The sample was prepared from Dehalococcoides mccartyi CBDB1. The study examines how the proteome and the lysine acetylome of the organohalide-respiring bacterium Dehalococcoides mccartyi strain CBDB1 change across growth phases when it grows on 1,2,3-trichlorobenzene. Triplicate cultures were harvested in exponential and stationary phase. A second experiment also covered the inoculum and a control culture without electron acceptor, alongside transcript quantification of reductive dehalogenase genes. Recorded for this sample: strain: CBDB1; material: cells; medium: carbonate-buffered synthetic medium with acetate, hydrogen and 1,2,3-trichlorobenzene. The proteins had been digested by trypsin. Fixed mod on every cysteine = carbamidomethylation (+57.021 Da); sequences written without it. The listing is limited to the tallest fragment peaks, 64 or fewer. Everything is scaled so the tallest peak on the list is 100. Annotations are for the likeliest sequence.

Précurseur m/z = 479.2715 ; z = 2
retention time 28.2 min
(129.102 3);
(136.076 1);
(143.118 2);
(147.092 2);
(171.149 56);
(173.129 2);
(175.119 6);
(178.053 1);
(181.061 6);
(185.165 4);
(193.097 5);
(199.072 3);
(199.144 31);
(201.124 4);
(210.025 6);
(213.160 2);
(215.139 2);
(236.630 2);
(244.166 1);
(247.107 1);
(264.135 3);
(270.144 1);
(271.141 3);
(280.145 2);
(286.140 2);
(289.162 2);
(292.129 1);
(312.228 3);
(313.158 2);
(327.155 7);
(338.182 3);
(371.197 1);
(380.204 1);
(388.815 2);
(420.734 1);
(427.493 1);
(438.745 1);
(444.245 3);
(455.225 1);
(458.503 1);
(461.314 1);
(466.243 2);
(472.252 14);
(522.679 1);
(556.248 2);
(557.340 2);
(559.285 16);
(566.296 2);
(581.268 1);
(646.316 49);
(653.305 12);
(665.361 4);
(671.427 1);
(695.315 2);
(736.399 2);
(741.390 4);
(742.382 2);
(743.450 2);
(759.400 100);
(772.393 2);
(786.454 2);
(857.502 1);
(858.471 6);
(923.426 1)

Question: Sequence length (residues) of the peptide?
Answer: Peptide length = 9 residues.

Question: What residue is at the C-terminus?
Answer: Arginine, written R.

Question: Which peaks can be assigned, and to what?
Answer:
175.119,y(1) +R
472.252,y(4) +PAE
236.630,y(4)(2+)
559.285,y(5) +S
280.145,y(5)(2+)
646.316,y(6) +S
759.400,y(7) +L
380.204,y(7)(2+)
858.471,y(8) +V
199.144,b(2) +VV
312.228,b(3) +L
455.225,y(4)-NH3
271.141,y(5)-H2O(2+)
741.390,y(7)-H2O
371.197,y(7)-H2O(2+)
420.734,y(8)-H2O(2+)
171.149,a(2)
173.129,int. LS-CO
185.165,int. VL-CO
201.124,int. LS
213.160,int. VL

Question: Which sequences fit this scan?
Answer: VVLSSPAER (confidence 99%)